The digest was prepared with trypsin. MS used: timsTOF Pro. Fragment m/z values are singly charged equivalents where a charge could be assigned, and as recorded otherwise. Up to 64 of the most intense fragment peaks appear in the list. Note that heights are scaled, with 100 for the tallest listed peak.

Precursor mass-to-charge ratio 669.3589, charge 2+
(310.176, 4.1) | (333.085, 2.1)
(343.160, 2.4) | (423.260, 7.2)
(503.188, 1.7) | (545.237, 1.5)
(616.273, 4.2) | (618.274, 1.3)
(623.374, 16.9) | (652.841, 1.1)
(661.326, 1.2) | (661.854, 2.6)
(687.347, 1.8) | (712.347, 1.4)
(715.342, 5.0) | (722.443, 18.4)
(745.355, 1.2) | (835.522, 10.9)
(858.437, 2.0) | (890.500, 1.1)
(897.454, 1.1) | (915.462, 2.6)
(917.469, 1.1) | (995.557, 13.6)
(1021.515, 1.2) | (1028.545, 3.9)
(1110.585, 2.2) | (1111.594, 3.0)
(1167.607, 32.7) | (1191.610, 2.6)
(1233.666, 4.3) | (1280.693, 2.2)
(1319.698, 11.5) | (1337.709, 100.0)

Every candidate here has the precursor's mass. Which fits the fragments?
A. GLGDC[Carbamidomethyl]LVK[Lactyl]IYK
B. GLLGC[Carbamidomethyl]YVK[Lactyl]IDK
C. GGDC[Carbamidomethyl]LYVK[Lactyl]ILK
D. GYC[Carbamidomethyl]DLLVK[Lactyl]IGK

(A)
Count the b and y ions that match: 16 for A, 3 for B, 4 for C and 3 for D.

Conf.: good
Peaks accounted for: 310.176 y_2+, 333.085 internal-GDC[Carbamidomethyl], 343.160 b_4+, 423.260 y_3+, 503.188 b_5+, 616.273 b_6+, 623.374 y_4+, 687.347 a_7+, 715.342 b_7+, 722.443 y_5+, 835.522 y_6+, 897.454 b_8-H2O+, 915.462 b_8+, 995.557 y_7+, 1028.545 b_9+, 1110.585 y_8+, 1111.594 y_8+ iso1, 1167.607 y_9+, 1191.610 b_10+, 1280.693 y_10+, 1337.709 precursor+